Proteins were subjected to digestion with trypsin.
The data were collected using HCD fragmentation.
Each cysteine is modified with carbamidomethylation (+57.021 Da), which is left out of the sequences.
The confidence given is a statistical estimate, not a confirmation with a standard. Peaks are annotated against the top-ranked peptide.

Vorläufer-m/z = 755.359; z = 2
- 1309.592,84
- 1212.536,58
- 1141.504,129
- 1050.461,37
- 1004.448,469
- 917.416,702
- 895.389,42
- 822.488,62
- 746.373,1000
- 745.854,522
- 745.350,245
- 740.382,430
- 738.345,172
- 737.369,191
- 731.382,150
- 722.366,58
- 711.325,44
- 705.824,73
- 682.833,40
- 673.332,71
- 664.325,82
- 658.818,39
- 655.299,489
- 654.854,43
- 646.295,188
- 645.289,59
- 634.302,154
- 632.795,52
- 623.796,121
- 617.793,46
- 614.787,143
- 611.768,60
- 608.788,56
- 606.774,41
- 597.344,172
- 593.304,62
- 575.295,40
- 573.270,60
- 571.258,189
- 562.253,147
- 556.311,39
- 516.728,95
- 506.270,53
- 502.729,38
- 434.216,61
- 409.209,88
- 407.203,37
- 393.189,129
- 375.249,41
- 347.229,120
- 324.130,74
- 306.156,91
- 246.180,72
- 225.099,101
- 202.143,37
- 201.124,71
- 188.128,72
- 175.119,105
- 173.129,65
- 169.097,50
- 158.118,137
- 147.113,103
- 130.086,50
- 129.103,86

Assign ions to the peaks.
* 175.12 = y1+ +R
* 434.22 = y4+ +MGA
* 634.30 = y6+ +AE
* 917.42 = y9+ +PAD
* 1004.45 = y10+ +S
* 502.73 = y10++
* 1141.50 = y11+ +H
* 571.26 = y11++
* 1212.54 = y12+ +A
* 606.77 = y12++
* 1309.59 = y13+ +P
* 655.30 = y13++
* 705.82 = y14++ +T
* 201.12 = b2+ +VT
* 506.27 = b5+ +PAH
* 593.30 = b6+ +S
* 632.80 = b13++
* 562.25 = y11-H2O++
* 646.30 = y13-H2O++
* 575.30 = b6-H2O+
* 173.13 = a2+
* 306.16 = int(PAH)
* 393.19 = int(PAHS)
* 407.20 = int(TPAH)

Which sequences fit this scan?
VTPAHSPADAEMGAR
Estimated confidence: very strong, 99%

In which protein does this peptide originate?
Valine--tRNA ligase, mitochondrial (VARS2, Q5ST30), residues 393 to 407.

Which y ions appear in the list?
y1, y4, y6, y9, y10, y11, y12, y13 and y14.

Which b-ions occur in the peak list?
b2, b5, b6 and b13.